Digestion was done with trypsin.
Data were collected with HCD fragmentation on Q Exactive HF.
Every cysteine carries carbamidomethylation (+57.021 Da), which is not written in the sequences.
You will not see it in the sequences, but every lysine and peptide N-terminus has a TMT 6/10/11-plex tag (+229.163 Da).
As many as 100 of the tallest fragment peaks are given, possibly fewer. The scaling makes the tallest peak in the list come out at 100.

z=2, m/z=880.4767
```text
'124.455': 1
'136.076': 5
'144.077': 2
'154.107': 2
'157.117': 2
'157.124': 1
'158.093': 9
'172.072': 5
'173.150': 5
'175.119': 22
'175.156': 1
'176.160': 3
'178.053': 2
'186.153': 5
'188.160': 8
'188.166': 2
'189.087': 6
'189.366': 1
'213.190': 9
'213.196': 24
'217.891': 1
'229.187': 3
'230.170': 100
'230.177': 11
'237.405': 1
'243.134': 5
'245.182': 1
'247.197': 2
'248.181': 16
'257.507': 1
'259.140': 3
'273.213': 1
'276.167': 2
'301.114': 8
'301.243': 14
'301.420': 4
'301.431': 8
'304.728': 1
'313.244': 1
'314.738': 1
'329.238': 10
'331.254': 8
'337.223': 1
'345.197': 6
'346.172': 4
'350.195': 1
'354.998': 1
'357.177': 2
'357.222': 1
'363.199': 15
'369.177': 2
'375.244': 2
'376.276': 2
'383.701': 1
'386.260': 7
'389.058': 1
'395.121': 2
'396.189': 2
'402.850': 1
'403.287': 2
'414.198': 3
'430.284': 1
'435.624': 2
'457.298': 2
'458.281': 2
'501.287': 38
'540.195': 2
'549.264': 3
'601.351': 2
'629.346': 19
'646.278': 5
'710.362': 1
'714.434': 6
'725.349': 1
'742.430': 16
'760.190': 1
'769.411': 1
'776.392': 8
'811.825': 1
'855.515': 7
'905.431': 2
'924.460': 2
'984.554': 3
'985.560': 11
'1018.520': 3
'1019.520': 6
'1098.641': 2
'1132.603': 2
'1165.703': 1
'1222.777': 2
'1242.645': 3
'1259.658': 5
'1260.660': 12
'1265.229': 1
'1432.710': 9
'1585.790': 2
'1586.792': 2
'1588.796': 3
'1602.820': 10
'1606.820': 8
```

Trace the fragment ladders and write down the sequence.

With m/z 880.4767 and charge 2+, the precursor has a neutral mass of 1758.939 Da.

y fragments, read from the C-terminus, starting with one water and one proton (19.018):
y1 175.119: +156.101 = R
y2 276.167: +101.048 = T
y3 363.199: +87.032 = S
y(n) 549.264: +186.065 = a mass that would fit W, or A + D, or E + G
y(n) 776.392: +227.128 = a mass that would fit A + R, or L/I + N, or Q + V
y(n) 905.431: +129.039 = E
y(n) 1018.520: +113.089 = L/I
y(n) 1259.658: +241.138 = a mass that would fit L/I + Q
How far from the last y ion to MH+? 500.29 = a mass that would fit D + R, after taking off the terminal +229.16

b ladder (N-terminus first), start = proton (1.007):
b1 329.238: +328.231 = V with the terminal +229.16
b2 386.260: +57.022 = G
b3 501.287: +115.027 = D
b4 629.346: +128.059 = Q
b5 742.430: +113.084 = L/I
b6 855.515: +113.085 = L/I
b7 984.554: +129.039 = E

Together the steps give VGDQLLE[gap 227.128][gap 186.065]STR, with each open stretch written as its mass. L stands for leucine or isoleucine, which have the same mass.

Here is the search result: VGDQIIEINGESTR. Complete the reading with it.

IN accounts for the 227.128 gap (calc. 227.127).
GE accounts for the 186.065 gap (calc. 186.064).
The peptide's calculated mass is 1758.931 Da.

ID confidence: secure
Labelled peaks: 158.093 [y1-NH3], 175.119 [y1], 230.170 [tag ion], 259.140 [y2-NH3], 276.167 [y2], 301.114 [internal-GDQ], 301.243 [a1], 329.238 [b1], 346.172 [y3-NH3], 357.177 [internal-DQI], 363.199 [y3], 386.260 [b2], 414.198 [internal-GDQI], 501.287 [b3], 549.264 [y5], 601.351 [a4], 629.346 [b4], 646.278 [y6-NH3], 714.434 [a5], 742.430 [b5], 776.392 [y7], 855.515 [b6], 905.431 [y8], 984.554 [b7], 1018.520 [y9], 1259.658 [y11]